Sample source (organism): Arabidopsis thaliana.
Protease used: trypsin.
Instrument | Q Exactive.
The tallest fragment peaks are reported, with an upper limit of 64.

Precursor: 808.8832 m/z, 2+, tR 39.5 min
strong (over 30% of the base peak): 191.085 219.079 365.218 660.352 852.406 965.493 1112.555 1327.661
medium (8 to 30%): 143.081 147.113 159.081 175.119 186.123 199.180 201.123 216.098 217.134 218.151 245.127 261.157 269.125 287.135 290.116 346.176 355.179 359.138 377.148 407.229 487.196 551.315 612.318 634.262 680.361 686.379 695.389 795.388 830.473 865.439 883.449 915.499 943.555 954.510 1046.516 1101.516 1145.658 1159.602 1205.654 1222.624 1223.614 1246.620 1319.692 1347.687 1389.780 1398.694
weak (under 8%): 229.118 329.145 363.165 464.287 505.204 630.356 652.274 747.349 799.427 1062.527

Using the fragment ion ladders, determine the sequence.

With a charge of 2+, the precursor at m/z 808.8832 amounts to 1615.752 Da as a neutral molecule.

From the C-terminus, the y series, with water plus one proton (19.018) as its origin:
y1 147.113: +128.095 = K
y2 218.151: +71.038 = A
y3 365.218: +147.067 = F
y4 464.287: +99.069 = V
y5 551.315: +87.028 = S
y6 680.361: +129.046 = E
y7 795.388: +115.027 = D
y8 852.406: +57.018 = G
y9 965.493: +113.087 = L/I
y10 1112.555: +147.062 = F
y12 1327.661: +215.106 = maybe N + T, or Q + S; order not shown
y13 1398.694: +71.033 = A
Last y ion to MH+: 218.07 = maybe A + M(+15.99), or M + S; order not shown

b series, N-terminal residue first, counted from a proton (1.007):
b2 219.079: +218.072 = maybe A + M(+15.99), or M + S; order not shown
b3 290.116: +71.037 = A
b4 377.148: +87.032 = S
b5 505.204: +128.056 = Q
b6 652.274: +147.070 = F

Reading, N- to C-terminus: [218.072 Da]ASQFLGDESVFAK (unresolved stretches are given as masses). Mass does not tell L from I, so L stands for either.

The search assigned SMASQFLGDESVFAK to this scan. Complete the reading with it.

- SM: calculated 218.073, observed 218.072
The peptide's calculated mass is 1615.755 Da.

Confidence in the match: 0.99
Annotation:
* 147.113 = y1
* 191.085 = a2
* 201.123 = y2-NH3
* 216.098 = internal SQ
* 218.151 = y2
* 219.079 = b2
* 261.157 = internal FL
* 269.125 = internal ASQ-H2O
* 287.135 = internal ASQ
* 290.116 = b3
* 359.138 = b4-H2O
* 363.165 = internal SQF
* 365.218 = y3
* 377.148 = b4
* 464.287 = y4
* 487.196 = b5-H2O
* 505.204 = b5
* 551.315 = y5
* 634.262 = b6-H2O
* 652.274 = b6
* 680.361 = y6
* 747.349 = b7-H2O
* 795.388 = y7
* 852.406 = y8
* 965.493 = y9
* 1112.555 = y10
* 1222.624 = y11-H2O
* 1327.661 = y12
* 1398.694 = y13